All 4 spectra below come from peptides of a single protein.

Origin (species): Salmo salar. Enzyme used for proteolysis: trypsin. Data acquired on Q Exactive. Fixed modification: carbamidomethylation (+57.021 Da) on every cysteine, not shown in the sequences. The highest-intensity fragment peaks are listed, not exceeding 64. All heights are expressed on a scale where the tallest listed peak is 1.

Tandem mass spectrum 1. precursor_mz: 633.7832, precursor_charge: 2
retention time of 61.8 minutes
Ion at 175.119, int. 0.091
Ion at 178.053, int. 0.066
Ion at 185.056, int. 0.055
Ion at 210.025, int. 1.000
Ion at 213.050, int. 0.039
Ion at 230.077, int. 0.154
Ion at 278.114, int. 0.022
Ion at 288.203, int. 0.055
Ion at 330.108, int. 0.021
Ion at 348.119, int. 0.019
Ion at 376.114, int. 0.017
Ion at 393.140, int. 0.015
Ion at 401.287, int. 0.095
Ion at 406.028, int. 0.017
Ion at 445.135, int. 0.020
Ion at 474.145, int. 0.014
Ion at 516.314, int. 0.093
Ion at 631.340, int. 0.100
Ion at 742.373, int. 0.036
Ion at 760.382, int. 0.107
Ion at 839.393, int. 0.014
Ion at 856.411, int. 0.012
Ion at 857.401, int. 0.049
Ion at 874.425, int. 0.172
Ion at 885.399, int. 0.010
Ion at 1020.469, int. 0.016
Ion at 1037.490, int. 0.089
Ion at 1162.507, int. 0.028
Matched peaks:
175.119,y1
288.203,y2
401.287,y3
516.314,y4
631.340,y5
760.382,y6
874.425,y7
1037.490,y8
230.077,b2
393.140,b3
742.373,y6-H2O
856.411,y7-H2O
857.401,y7-NH3
1020.469,y8-NH3
213.050,b2-NH3
376.114,b3-NH3
278.114,NY internal
474.145,NEDD internal
Call: DNYNEDDILR
ID confidence: firm, 99%

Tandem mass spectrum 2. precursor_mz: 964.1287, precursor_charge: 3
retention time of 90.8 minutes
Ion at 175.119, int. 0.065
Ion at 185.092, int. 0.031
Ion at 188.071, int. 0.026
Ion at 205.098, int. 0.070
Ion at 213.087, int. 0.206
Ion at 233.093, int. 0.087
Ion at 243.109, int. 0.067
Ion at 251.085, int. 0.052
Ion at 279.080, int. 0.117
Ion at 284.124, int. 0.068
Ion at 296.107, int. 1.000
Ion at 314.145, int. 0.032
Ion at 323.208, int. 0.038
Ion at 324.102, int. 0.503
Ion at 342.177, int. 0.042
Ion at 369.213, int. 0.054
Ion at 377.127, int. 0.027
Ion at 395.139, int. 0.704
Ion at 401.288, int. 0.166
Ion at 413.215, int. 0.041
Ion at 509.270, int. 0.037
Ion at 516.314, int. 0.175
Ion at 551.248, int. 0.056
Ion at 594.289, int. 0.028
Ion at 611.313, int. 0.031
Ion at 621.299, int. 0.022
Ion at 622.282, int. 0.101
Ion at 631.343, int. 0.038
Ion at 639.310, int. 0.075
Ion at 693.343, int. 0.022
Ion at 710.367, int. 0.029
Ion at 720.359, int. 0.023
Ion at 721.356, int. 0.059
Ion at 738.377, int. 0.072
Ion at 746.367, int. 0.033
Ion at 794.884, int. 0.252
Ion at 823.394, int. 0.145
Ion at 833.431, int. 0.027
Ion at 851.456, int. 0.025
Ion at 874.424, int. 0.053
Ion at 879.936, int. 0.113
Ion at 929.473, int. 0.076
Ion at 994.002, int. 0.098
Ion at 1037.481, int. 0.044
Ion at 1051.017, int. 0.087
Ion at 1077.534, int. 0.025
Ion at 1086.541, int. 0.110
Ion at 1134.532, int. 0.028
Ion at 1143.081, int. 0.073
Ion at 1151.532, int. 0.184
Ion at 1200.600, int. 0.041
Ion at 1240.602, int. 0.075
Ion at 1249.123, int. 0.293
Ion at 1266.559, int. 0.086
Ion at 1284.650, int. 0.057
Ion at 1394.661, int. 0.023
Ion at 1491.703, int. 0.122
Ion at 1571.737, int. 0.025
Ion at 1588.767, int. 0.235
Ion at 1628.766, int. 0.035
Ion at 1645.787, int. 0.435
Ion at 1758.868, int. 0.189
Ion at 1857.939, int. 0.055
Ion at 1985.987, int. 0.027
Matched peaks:
175.119,y1
401.288,y3
516.314,y4
631.343,y5
874.424,y7
1037.481,y8
1151.532,y9
1266.559,y10
1394.661,y11
1491.703,y12
746.367,y12++
1588.767,y13
794.884,y13++
1645.787,y14
823.394,y14++
1758.868,y15
879.936,y15++
1857.939,y16
929.473,y16++
1985.987,y18
324.102,b2
395.139,b3
1571.737,y13-NH3
1628.766,y14-NH3
1077.534,y20-NH3++
377.127,b3-H2O
296.107,a2
185.092,PD-CO internal
213.087,PD internal
243.109,ANG internal
284.124,APD internal
314.145,ANGA internal
323.208,PPK internal
342.177,NGAV internal
Call: CYAPDIANGAVIGPPKDNYNEDDILR
ID confidence: firm, 99%

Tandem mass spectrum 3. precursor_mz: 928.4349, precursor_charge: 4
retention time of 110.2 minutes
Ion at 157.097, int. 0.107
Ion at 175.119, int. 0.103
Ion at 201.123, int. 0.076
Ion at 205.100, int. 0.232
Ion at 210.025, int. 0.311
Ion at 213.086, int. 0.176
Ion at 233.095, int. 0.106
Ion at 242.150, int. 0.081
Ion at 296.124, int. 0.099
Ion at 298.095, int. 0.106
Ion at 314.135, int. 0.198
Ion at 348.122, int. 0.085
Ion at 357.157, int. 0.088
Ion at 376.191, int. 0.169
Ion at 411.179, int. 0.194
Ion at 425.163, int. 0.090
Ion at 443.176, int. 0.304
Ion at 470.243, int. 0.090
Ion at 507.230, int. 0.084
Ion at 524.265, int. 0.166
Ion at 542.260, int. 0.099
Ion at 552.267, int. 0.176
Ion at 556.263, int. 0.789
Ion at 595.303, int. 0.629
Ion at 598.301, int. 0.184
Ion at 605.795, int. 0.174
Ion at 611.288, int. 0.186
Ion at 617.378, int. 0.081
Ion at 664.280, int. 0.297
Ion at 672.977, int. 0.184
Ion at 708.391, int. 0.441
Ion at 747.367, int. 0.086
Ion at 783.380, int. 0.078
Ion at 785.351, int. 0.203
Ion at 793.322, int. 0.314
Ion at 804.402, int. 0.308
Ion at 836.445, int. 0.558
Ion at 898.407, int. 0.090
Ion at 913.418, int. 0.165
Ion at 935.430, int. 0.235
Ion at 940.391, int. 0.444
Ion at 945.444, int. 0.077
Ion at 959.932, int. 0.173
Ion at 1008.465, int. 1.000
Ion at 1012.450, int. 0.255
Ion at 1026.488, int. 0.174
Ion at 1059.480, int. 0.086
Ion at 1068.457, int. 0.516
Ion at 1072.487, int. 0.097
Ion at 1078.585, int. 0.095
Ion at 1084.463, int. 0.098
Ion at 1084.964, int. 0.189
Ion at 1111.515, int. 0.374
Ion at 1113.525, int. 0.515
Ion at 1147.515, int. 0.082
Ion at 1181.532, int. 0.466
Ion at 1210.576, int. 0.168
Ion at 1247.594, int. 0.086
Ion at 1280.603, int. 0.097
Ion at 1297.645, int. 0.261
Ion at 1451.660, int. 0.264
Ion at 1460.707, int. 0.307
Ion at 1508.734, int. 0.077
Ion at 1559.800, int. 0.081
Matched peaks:
175.119,y1
376.191,y3
664.280,y5
793.322,y6
940.391,y7
1068.457,y8
1181.532,y9
1280.603,y10
1451.660,y12
357.157,b3
470.243,b4
598.301,b5
783.380,b7
898.407,b8
1012.450,b9
1111.515,b10
1210.576,b11
Call: CPVIQANDNVVVIGNSEDATYGNVIQFECQSNR
ID confidence: firm, 99%

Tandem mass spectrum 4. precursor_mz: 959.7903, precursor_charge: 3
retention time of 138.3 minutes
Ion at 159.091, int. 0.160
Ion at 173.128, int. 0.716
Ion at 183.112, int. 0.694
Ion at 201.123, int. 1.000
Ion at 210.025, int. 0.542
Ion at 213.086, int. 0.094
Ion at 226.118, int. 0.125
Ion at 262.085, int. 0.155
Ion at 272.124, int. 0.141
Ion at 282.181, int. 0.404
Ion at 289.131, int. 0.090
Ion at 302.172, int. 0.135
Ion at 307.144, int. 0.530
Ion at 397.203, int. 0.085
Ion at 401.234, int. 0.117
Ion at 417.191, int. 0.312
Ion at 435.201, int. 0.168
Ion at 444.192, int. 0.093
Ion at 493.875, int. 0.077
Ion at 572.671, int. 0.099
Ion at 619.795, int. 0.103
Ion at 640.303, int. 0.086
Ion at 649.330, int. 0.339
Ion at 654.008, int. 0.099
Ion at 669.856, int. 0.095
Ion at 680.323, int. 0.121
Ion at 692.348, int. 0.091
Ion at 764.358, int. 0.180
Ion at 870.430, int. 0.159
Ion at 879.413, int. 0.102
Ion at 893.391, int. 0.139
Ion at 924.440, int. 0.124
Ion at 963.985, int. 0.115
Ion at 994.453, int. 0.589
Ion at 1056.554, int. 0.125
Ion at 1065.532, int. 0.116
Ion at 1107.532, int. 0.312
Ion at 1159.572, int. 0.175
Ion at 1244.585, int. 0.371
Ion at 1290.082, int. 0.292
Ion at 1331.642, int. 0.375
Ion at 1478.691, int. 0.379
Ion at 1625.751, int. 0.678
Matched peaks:
307.144,y2
435.201,y3
649.330,y5
764.358,y6
893.391,y7
994.453,y8
1107.532,y9
1244.585,y10
1331.642,y11
1478.691,y12
1625.751,y13
201.123,b2
401.234,b4
289.131,y2-H2O
417.191,y3-H2O
183.112,b2-H2O
282.181,b3-H2O
173.128,a2
262.085,TC internal
302.172,TVT internal
159.091,imm(W)
Call: VTVTCTSGFWIFFSHLTEDTIQCK
ID confidence: firm, 99%

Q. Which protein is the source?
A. Complement factor H (LOC106595673, A0ABM3CBC1).

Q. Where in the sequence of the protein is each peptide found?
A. CPVIQANDNVVVIGNSEDATYGNVIQFECQSNR (148-180), CYAPDIANGAVIGPPKDNYNEDDILR (209-234), DNYNEDDILR (225-234), VTVTCTSGFWIFFSHLTEDTIQCK (297-320).

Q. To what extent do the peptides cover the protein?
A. That is 83 of 825 residues, so 10%.